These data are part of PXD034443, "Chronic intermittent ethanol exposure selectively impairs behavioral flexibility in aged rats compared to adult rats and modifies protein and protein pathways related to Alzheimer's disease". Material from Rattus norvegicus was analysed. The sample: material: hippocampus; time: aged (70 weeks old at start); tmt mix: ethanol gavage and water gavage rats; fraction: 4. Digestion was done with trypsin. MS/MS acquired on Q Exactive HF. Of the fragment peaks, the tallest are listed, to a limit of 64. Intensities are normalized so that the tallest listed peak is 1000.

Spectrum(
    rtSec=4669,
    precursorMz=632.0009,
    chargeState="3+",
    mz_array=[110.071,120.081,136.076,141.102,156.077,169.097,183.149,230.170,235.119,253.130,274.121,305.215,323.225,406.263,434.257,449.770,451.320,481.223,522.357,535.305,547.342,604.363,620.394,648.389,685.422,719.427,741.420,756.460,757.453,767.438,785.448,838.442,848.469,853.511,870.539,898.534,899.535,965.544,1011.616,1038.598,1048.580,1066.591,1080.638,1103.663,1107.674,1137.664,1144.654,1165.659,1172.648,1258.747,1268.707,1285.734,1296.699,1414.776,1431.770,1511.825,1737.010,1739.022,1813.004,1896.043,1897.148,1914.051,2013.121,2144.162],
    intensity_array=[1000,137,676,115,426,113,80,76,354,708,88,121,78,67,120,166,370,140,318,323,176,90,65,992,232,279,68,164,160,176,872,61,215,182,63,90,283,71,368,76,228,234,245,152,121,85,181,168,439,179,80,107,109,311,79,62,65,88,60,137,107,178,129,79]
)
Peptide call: (+304.21)-EITHLLC(+57.02)IEPMPH 99%
Modifications: a TMTpro tag on the N-terminus and carbamidomethylation on C7 | Formula: C78[13C]7H137N19[15N]2O23S2 | Calculated mass: 1892.9813 Da | Precursor error: -0.2 ppm | Explained intensity: 44% | Cleavages seen: 9 of 12 | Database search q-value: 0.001 | Order not fixed by the main ion series: C7-E9, P10-M11
Peaks accounted for: 110.071 = immonium H, 648.389 = b3, 785.448 = b4, 253.130 = y2, 156.077 = y1, 1011.616 = b6, 235.119 = y2-H2O, 767.438 = b4-H2O, 547.342 = b2, 449.770 = b5²⁺, 757.453 = a4, 481.223 = y4, 305.215 = tag ion, 434.257 = b1, 898.534 = b5, 406.263 = a1, 620.394 = a3, 870.539 = a5